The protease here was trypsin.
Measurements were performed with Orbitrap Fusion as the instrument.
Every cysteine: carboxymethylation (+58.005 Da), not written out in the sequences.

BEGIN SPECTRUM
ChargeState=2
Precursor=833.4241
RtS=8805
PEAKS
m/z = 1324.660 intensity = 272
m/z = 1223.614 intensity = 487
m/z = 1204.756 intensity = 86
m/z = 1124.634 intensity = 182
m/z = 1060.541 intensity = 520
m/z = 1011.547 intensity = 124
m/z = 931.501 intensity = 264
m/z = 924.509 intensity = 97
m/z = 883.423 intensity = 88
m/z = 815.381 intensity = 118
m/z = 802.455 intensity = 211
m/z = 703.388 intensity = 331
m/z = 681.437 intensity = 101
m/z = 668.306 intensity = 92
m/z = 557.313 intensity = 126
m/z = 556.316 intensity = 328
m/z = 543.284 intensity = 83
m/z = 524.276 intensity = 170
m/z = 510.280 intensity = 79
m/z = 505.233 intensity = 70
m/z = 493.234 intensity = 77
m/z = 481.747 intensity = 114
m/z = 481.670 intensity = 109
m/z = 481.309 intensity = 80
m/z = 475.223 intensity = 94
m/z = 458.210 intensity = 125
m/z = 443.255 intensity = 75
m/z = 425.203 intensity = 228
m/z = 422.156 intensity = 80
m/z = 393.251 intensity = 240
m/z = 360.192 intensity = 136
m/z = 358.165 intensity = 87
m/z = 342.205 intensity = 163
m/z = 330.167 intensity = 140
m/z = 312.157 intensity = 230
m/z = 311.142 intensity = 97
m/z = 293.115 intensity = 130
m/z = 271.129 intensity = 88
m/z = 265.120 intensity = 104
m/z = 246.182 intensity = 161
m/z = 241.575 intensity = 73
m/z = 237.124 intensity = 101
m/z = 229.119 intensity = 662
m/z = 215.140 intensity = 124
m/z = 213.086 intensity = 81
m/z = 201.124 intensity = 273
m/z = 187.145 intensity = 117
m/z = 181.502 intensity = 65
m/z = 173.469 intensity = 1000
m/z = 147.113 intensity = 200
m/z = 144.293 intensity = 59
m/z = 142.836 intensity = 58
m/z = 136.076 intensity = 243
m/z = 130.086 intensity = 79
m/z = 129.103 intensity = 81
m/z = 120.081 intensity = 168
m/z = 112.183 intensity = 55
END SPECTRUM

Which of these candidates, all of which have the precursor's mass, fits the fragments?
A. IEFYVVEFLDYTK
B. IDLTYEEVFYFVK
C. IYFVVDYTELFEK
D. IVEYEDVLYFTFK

Answer: B, IDLTYEEVFYFVK.

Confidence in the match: near certain, 99%
Assigned peaks: 120.081 is Imm-F; 129.103 is y1-H2O; 130.086 is y1-NH3; 136.076 is Imm-Y; 147.113 is y1; 187.145 is int(LT-CO); 201.124 is a2; 215.140 is int(LT); 229.119 is b2; 237.124 is int(TY-CO); 246.182 is y2; 265.120 is int(TY); 293.115 is int(YE); 311.142 is int(FY); 312.157 is int(DLT-H2O); 330.167 is int(DLT); 342.205 is b3; 358.165 is int(EEV); 393.251 is y3; 422.156 is int(YEE); 443.255 is b4; 458.210 is int(FYF); 493.234 is int(DLTY); 505.233 is int(EEVF); 556.316 is y4; 703.388 is y5; 802.455 is y6; 931.501 is y7; 1060.541 is y8; 1223.614 is y9; 1324.660 is y10